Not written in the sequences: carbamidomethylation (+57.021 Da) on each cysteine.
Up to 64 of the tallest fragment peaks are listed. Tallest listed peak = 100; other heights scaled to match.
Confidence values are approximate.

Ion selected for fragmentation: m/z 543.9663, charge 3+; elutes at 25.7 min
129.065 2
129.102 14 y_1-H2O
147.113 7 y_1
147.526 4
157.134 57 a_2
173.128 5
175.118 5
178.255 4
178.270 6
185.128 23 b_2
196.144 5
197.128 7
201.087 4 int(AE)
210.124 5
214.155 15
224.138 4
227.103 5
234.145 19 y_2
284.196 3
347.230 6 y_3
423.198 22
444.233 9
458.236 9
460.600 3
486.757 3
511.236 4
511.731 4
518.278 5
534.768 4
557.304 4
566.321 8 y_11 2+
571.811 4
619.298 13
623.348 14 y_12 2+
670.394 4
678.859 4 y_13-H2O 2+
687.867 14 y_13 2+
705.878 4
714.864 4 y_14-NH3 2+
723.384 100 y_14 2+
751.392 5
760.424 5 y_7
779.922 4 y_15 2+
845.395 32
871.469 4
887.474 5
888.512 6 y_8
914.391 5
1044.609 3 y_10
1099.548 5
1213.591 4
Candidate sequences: {"ALAENSGVKANEVISK": 0.99}
Modifications: none; Chemical formula: C69H120N20O25; Matched intensity: 57%; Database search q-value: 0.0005; Neutral mass: 1628.877 Da; Order not fixed by the main ion series: G7-V8, A10-V13

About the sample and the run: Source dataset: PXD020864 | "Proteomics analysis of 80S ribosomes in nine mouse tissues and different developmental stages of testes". Sample organism: Mus musculus. Recorded for this sample: material: brain; time: adult; extract: 80S ribosome (monosome) proteins. Proteolytic enzyme: trypsin. MS2 spectra: HCD, acquired on Orbitrap Fusion Lumos.